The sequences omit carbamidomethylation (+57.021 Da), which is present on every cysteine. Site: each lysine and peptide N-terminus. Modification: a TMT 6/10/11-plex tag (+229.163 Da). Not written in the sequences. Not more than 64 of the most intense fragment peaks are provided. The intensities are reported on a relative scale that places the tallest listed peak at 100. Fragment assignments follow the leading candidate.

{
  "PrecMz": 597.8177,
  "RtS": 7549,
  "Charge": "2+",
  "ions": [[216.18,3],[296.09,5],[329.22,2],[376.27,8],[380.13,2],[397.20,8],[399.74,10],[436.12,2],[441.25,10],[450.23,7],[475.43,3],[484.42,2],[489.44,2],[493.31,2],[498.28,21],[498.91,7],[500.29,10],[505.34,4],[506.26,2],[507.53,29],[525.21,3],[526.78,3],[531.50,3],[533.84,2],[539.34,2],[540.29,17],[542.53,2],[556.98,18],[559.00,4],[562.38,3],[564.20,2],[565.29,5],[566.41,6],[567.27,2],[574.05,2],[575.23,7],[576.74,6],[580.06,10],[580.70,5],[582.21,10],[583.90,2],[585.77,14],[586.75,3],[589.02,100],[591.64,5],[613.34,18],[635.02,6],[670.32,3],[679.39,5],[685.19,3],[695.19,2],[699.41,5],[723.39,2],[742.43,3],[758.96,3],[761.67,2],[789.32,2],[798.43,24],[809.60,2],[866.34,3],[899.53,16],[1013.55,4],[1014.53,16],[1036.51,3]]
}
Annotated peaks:
mz,ion
589.02,precursor-H2O++
798.43,b6
613.34,b4
899.53,b7
582.21,y5
500.29,b3
397.20,y3
296.09,y2
565.29,y5-NH3
1013.55,b8
525.21,y4
670.32,b5
866.34,y8
329.22,b1
380.13,y3-NH3
564.20,y5-H2O
Shortlist:
  VGNIGQTNY - 0.99
Calculated mass: 1193.6243 Da
Mass error: -2.9 ppm
Explained intensity: 43%
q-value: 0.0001
Organism: Rattus norvegicus
Observed mass: 1193.621 Da
Peptide ends: one end was not made by the enzyme
Residues whose order the peaks leave open: G2-N3

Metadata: Organism(s): Rattus norvegicus. The enzyme used for digestion was trypsin. The peptide ions were fragmented by CID; the mass spectrometer was Orbitrap Fusion Lumos. Low-resolution MS/MS; allow 0.5 m/z on fragment masses.